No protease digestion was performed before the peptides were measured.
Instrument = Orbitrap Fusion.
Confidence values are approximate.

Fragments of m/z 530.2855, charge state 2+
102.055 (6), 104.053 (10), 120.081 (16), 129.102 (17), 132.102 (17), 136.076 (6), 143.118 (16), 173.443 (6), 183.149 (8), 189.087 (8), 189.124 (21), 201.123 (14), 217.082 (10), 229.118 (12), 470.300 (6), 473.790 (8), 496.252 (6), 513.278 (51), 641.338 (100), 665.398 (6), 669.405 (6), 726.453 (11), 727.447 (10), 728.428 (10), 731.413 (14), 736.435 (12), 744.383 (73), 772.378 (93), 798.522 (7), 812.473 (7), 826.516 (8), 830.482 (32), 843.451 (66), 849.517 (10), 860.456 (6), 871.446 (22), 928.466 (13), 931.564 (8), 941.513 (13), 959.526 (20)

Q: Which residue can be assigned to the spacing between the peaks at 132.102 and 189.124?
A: The two peaks differ by 57.022; this matches glycine (G), residue mass 57.021.

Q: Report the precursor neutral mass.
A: 1058.556 Da, the result of (m/z minus 1.00728) times 2.

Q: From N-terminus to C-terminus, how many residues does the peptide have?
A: The peptide is 9 residues long.

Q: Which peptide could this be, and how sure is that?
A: RQIDQMVGL (99%)

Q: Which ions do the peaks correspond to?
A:
132.102  y1
189.124  y2
513.278  b4
641.338  b5
772.378  b6
871.446  b7
928.466  b8
496.252  b4-NH3
744.383  a6
843.451  a7
201.123  ID-CO internal
229.118  ID internal
104.053  Imm-M

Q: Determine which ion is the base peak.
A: m/z: 641.338 | Ion: b5 | Description: the first 5 residues (RQIDQ), charge 1+

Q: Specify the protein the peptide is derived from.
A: ER degradation-enhancing alpha-mannosidase-like protein 1 (EDEM1, Q92611), residues 648 to 656.